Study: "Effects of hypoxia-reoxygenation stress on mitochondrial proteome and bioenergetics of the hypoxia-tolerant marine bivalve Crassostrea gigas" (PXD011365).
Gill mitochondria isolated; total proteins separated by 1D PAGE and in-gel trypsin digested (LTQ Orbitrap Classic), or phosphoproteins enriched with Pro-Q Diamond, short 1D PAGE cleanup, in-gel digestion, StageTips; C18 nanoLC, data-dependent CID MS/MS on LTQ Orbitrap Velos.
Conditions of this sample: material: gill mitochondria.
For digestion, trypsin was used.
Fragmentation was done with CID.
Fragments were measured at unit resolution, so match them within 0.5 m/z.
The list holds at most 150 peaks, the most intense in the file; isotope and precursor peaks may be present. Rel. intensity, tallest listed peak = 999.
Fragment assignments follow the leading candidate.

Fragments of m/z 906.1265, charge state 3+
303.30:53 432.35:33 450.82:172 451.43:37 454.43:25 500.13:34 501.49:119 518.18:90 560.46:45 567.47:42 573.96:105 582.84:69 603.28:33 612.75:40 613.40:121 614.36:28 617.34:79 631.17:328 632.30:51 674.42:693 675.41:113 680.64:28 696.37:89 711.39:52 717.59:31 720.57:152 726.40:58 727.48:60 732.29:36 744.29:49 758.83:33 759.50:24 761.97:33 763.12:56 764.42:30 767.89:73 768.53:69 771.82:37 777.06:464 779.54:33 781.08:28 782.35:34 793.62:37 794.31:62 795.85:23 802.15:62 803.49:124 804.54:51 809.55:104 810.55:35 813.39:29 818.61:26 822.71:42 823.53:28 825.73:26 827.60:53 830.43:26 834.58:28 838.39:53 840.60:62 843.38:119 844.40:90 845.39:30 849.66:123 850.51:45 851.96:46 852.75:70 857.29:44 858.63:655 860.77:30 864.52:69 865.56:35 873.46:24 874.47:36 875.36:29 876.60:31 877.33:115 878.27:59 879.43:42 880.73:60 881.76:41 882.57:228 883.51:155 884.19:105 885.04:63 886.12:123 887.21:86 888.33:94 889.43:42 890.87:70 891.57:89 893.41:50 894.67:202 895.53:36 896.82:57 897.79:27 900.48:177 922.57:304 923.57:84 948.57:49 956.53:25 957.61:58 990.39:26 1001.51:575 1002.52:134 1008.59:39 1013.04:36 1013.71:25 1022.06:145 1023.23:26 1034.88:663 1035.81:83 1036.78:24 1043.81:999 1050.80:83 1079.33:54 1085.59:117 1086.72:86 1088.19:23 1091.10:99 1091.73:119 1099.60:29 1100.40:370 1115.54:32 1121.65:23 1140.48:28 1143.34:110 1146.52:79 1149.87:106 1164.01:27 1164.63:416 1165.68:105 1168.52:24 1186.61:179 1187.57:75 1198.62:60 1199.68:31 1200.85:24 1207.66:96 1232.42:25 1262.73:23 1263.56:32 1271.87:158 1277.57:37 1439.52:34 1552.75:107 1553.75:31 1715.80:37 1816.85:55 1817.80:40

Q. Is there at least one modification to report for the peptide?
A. No reportable modification.

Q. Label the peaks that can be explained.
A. y2 (303.30); y3 (432.35); y9(2+) (501.49); b5 (518.18); y4 (560.46); b6-H2O (613.40); b6-H2O isotope (614.36); y5 (617.34); y6 (674.42); y6 isotope (675.41); b14(2+) (720.57); b15(2+) (777.06); y7 (803.49); y7 isotope (804.54); b16-H2O(2+) (849.66); b16(2+) (858.63); y8 (900.48); b10 (956.53); y9 (1001.51); y9 isotope (1002.52); b19(2+) (1022.06); y19(2+) (1043.81); b20(2+) (1050.80); y20-H2O(2+) (1091.10); y20(2+) (1100.40); b22(2+) (1143.34); y21(2+) (1149.87); y10 (1164.63); y10 isotope (1165.68); b23(2+) (1207.66); b24(2+) (1271.87)

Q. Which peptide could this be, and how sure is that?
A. ATDMVIPGNGKLELIYTPEGGQEQR 99%

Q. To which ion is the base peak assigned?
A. What appears at m/z 1043.81 is y19(2+), namely the last 19 residues (PGNGKLELIYTPEGGQEQR), charge 2+.

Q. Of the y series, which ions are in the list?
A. y2, y3, y4, y5, y6, y7, y8, y9, y10, y19, y20 and y21.

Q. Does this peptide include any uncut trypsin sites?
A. Total missed: 1 (after K11).

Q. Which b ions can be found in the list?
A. b5, b10, b14, b15, b16, b19, b20, b22, b23 and b24.